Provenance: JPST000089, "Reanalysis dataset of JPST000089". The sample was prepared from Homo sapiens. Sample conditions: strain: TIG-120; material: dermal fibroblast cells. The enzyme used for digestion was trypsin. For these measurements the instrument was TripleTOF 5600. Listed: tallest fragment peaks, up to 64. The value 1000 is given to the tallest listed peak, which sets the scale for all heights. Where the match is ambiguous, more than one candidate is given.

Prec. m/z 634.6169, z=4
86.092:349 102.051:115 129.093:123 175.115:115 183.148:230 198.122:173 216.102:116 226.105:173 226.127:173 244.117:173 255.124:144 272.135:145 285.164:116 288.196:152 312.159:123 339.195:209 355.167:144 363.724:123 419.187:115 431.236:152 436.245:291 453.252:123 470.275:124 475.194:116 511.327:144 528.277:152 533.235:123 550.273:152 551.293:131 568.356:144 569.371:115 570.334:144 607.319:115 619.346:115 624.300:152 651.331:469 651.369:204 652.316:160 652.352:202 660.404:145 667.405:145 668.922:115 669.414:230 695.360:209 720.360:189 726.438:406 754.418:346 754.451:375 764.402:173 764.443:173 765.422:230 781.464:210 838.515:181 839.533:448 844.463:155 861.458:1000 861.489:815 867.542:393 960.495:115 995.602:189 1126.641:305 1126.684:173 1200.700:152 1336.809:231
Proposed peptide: QRLLGWIQNKVPQLPITNFNR
Confidence: 99%
Mods: none | Chemical formula: C116H187N35O29 | Explained intensity: 24% | Cleavages seen: 10 of 20 | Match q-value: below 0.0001 | Measured neutral mass: 2534.438 Da | Stretches of unproven order: Q1-R2, W6-V11, P12-Q13, N18-N20
Ions assigned: 175.115 -> y1, 550.273 -> y4, 651.331 -> y5, 764.402 -> y6, 861.458 -> y7, 431.236 -> y7++, 285.164 -> b2, 511.327 -> b4, 568.356 -> b5, 1336.809 -> b11, 781.464 -> b13++, 272.135 -> y2-NH3, 470.275 -> internal-LLGW